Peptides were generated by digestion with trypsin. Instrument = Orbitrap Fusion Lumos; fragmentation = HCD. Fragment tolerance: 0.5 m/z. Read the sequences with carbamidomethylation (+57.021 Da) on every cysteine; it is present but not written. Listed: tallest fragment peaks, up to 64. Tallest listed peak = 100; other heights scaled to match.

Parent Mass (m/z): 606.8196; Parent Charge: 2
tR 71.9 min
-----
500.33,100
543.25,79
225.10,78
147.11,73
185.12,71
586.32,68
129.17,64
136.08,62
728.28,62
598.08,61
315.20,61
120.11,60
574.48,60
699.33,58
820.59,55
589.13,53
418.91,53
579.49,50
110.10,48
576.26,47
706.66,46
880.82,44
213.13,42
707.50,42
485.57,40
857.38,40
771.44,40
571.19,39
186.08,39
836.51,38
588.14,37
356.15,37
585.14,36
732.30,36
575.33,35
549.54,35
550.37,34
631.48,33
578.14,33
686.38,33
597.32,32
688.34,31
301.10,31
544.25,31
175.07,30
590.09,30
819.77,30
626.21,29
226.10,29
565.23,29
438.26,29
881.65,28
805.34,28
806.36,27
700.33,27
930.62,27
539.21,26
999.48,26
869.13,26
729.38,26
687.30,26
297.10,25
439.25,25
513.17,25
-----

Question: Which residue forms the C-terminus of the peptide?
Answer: Residue: lysine (K).

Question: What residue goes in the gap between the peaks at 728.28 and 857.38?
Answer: The gap is 129.10, which matches glutamate (E), residue mass 129.04.

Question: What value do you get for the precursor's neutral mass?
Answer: Multiplying (m/z − 1.00728) by 2 gives a neutral mass of 1211.625 Da.

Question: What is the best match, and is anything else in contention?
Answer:
#1 [Gln->pyro-Glu]-QMLEGKPLADK	0.95

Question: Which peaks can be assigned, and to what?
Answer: 129.17 y1-18 | 147.11 y1 | 225.10 b2-18 | 356.15 b3 | 543.25 y5 | 544.25 y5 iso1 | 598.08 p-18^2 | 728.28 y7 | 729.38 y7 iso1 | 857.38 y8

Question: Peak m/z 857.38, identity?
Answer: Identity of m/z 857.38: y8 - the last 8 residues (EGKPLADK), charge 1+.